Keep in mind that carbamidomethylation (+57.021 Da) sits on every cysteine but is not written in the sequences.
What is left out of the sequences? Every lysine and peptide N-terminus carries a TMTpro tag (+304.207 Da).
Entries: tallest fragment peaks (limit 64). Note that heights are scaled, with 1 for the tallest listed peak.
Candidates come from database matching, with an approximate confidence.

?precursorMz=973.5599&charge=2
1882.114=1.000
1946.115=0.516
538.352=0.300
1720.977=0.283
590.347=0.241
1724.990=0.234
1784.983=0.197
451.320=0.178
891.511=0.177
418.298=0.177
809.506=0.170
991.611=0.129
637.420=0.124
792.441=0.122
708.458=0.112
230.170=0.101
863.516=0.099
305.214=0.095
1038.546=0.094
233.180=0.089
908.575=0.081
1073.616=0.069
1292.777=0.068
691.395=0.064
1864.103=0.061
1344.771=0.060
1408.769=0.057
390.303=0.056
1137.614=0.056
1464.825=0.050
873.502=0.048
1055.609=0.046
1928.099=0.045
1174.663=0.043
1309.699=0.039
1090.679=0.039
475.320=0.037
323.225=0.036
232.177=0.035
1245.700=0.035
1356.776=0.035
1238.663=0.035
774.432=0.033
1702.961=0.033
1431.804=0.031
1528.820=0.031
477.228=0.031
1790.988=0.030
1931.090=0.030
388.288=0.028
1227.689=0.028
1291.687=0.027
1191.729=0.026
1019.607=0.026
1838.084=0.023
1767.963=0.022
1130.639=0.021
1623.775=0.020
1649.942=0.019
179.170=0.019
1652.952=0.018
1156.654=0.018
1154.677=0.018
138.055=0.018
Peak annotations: 305.214 [cleaved tag], 390.303 [a1+], 418.298 [b1+], 451.320 [y1+], 475.320 [b2+], 538.352 [y2+], 590.347 [b3+], 637.420 [y3+], 691.395 [b4+], 708.458 [y4+], 774.432 [b5-H2O+], 792.441 [b5+], 809.506 [y5+], 863.516 [a6+], 873.502 [b6-H2O+], 891.511 [b6+], 908.575 [y6+], 991.611 [y7-CH4SO+], 1038.546 [b7+], 1055.609 [y7+], 1073.616 [b8-CH4SO+], 1090.679 [y8-CH4SO+], 1137.614 [b8+], 1154.677 [y8+], 1174.663 [b9-CH4SO+], 1191.729 [y9-CH4SO+], 1238.663 [b9+], 1245.700 [b10-CH4SO+], 1291.687 [b10-H2O+], 1292.777 [y10-CH4SO+], 1309.699 [b10+], 1344.771 [b11-CH4SO+], 1356.776 [y10+], 1408.769 [b11+], 1431.804 [b12-CH4SO+], 1464.825 [y12-CH4SO+], 1528.820 [y12+], 1946.115 [prec+]
ID: LGDTTVM[Oxidation]VTAVSK
Probability: 0.99
Modified residues: oxidation on M7; Chemical formula: C72[13C]14H150N16[15N]4O27S; Intensity explained: 59%; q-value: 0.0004; Observed mass: 1945.105 Da; Order not shown by the fragments: none

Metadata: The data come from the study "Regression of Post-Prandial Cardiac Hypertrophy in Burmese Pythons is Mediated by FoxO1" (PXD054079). Origin (species): Python bivittatus. Sample details: material: heart ventricle tissue; mixed: pooled feeding timepoints (TMT multiplex). Proteins were proteolysed with trypsin. The mass spectrometer was Q Exactive HF-X. Multiply charged fragments may be listed at their singly charged m/z, since the data were charge-deconvoluted.